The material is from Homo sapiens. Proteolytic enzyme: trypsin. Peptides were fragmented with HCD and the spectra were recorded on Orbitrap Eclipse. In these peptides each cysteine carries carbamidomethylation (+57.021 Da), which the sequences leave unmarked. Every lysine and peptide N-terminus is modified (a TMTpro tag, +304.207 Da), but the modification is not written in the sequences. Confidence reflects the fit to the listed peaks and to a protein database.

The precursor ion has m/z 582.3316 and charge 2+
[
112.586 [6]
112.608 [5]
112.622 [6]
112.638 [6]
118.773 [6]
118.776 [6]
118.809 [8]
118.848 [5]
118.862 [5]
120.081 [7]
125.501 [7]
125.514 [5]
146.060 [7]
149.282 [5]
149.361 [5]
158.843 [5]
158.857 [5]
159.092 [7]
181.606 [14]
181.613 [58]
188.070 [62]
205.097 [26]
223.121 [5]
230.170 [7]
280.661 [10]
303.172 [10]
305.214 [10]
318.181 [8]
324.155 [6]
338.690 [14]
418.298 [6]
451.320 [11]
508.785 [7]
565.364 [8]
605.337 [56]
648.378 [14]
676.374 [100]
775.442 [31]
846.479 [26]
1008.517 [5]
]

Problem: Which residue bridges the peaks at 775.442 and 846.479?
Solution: The spacing of 71.037 matches alanine (A), whose residue mass is 71.037.

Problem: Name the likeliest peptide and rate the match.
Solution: WNAVALW
Reliability: 0.98

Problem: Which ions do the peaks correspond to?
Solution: 159.09 is immonium W, 205.10 is y1+, 305.21 is intact tag, 318.18 is y2+, 605.34 is b2+, 648.38 is a3+, 676.37 is b3+, 775.44 is b4+, 846.48 is b5+

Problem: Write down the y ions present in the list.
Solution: y1 and y2.